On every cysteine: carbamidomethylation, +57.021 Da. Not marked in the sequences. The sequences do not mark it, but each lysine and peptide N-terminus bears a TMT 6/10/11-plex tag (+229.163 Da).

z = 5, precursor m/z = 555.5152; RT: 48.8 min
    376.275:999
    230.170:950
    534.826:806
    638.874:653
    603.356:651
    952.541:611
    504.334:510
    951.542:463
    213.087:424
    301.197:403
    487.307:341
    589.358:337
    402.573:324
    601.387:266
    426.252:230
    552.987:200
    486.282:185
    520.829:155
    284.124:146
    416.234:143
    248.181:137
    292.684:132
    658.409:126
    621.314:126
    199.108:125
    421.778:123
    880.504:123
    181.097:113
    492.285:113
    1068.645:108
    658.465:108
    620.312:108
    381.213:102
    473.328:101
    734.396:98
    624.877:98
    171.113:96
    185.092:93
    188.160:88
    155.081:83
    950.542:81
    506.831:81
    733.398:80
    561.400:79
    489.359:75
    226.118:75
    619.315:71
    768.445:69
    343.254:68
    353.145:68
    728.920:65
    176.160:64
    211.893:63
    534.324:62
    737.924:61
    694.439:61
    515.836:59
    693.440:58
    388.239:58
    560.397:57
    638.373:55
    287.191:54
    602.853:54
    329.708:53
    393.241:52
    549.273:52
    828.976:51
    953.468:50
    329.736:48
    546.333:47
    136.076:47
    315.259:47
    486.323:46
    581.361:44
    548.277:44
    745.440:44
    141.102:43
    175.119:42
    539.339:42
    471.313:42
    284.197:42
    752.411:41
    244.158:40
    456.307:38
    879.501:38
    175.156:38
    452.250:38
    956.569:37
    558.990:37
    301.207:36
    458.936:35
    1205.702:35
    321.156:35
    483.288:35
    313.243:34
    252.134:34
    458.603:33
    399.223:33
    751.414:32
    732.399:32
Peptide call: AKPSPEHAPTISAPDASGPQK
Probability correct: 99%
Could also be: none
Molecular formula: C114[13C]12H204N29[15N]3O37; Calculated mass: 2772.5379 Da; Precursor error: +0.6 ppm; Explained intensity: 61%; Bonds covered: 14 of 20; Protein: Peroxisomal biogenesis factor 19 (Pex19, Q8VCI5); Species: Mus musculus; Order not fixed by the main ion series: P3-S4, P5-E6, I11-S12, A13-A16
Peak identities: 376.28: y1; 230.17: cleaved tag; 534.83: b6^2+; 638.87: b8^2+; 603.36: b7^2+; 504.33: y2; 213.09: internal PD; 301.20: y3^2+; 487.31: y2-17; 402.57: b7^3+; 601.39: y3; 426.25: b8^3+; 284.12: internal APD; 292.68: y3-17^2+; 658.41: y4; 199.11: internal PT; 421.78: b4^2+; 181.10: internal PT-18; 492.29: b10^3+; 1068.65: b6; 658.47: b2; 171.11: internal PT-28; 185.09: internal PS; 155.08: internal GP; 226.12: internal PQ; 728.92: b10-18^2+; 737.92: b10^2+; 329.71: y4^2+; 828.98: b12-18^2+; 329.74: b2^2+; 486.32: y2-18; 745.44: y5; 244.16: y2-17^2+; 558.99: b12^3+; 301.21: b1; 458.94: b9^3+ 13C; 1205.70: b7; 458.60: b9^3+; 399.22: internal PTIS

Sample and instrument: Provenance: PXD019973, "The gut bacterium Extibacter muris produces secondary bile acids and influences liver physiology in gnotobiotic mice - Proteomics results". Taxonomy: Mus musculus. Sample details: material: liver. The digest was prepared with trypsin. Instrument for these spectra: Q Exactive HF.